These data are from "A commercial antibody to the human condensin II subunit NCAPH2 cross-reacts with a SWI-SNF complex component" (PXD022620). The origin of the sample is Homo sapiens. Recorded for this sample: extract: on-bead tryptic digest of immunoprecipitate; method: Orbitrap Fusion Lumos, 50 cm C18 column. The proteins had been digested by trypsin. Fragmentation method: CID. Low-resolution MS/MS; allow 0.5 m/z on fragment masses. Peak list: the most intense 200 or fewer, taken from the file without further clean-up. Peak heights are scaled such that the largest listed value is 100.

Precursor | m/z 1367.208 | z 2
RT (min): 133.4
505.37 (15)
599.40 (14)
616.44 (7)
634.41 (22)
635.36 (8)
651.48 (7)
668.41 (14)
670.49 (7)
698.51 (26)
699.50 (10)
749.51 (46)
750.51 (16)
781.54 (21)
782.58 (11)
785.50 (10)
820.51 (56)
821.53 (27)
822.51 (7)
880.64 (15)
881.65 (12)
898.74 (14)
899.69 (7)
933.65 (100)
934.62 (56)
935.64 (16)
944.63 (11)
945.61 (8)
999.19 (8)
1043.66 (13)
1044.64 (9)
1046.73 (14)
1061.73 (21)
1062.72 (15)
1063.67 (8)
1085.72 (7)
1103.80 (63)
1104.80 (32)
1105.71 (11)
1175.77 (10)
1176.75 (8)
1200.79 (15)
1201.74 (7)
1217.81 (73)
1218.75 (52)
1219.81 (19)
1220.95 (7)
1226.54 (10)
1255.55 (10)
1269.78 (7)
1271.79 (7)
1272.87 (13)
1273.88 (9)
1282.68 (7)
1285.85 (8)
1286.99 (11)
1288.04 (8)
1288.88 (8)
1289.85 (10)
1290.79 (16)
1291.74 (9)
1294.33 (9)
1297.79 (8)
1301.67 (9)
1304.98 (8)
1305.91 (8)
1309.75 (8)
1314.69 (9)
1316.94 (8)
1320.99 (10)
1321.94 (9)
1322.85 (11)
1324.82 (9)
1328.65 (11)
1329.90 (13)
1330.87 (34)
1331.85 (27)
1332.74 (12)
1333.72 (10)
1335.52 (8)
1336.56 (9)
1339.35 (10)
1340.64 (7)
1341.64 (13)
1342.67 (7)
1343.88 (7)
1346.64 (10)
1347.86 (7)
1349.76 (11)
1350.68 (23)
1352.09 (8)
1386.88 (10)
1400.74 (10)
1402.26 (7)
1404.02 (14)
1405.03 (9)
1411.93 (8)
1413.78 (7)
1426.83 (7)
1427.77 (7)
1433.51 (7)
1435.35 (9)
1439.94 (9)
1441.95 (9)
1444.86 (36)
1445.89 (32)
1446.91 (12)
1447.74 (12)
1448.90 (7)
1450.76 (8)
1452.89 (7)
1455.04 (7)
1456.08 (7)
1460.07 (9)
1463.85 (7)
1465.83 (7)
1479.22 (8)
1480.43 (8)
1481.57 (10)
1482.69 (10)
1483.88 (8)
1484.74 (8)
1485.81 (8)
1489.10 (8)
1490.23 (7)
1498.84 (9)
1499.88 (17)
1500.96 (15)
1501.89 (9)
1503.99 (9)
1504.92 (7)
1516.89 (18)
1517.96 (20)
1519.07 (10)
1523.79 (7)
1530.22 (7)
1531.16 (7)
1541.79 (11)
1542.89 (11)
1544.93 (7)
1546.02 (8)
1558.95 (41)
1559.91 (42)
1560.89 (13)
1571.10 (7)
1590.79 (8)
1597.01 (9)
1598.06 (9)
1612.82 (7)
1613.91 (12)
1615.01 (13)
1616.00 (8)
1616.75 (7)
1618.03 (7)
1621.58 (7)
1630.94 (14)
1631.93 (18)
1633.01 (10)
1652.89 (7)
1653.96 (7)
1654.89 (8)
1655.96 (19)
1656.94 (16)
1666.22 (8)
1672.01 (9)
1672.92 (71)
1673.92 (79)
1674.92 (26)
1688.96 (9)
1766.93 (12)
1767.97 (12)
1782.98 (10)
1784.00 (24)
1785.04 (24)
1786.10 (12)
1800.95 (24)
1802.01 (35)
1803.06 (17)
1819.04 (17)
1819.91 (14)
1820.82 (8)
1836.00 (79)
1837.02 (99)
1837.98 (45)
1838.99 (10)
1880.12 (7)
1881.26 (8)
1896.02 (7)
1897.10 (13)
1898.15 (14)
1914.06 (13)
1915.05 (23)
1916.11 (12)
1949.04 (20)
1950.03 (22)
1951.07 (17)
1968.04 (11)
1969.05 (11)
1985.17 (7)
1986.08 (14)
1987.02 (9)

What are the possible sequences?
* GLEWLVSLYNNNLNGILADEMGLGK | 99%

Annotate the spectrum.
505.37 (y5); 634.41 (y6); 749.51 (y7); 820.51 (y8); 933.65 (y9); 1046.73 (y10); 1103.80 (y11); 1217.81 (y12); 1330.87 (y13); 1444.86 (y14); 1558.95 (y15); 1672.92 (y16); 1836.00 (y17); 1949.04 (y18); 599.40 (b5); 698.51 (b6); 785.50 (b7); 898.74 (b8); 1061.73 (b9); 1175.77 (b10); 1289.85 (b11); 1516.89 (b13); 1630.94 (b14); 1914.06 (b17); 1985.17 (b18); 616.44 (y6-H2O); 1085.72 (y11-H2O); 1426.83 (y14-H2O); 1427.77 (y14-NH3); 1654.89 (y16-H2O); 1655.96 (y16-NH3); 1819.04 (y17-NH3); 880.64 (b8-H2O); 1043.66 (b9-H2O); 1271.79 (b11-H2O); 1499.88 (b13-NH3); 1613.91 (b14-NH3); 1784.00 (b16-NH3); 1897.10 (b17-NH3); 670.49 (a6); 635.36 (y6 isotope); 699.50 (b6 isotope); 750.51 (y7 isotope); 821.53 (y8 isotope); 899.69 (b8 isotope); 934.62 (y9 isotope); 1044.64 (b9-H2O isotope); 1062.72 (b9 isotope); 1104.80 (y11 isotope); 1176.75 (b10 isotope); 1218.75 (y12 isotope); 1331.85 (y13 isotope); 1445.89 (y14 isotope); 1500.96 (b13-NH3 isotope); 1517.96 (b13 isotope); 1559.91 (y15 isotope); 1615.01 (b14-NH3 isotope); 1656.94 (y16-NH3 isotope); 1673.92 (y16 isotope); 1785.04 (b16-NH3 isotope); 1819.91 (y17-NH3 isotope); 1837.02 (y17 isotope); 1898.15 (b17-NH3 isotope); 1950.03 (y18 isotope)

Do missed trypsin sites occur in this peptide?
Missed cleavages: none.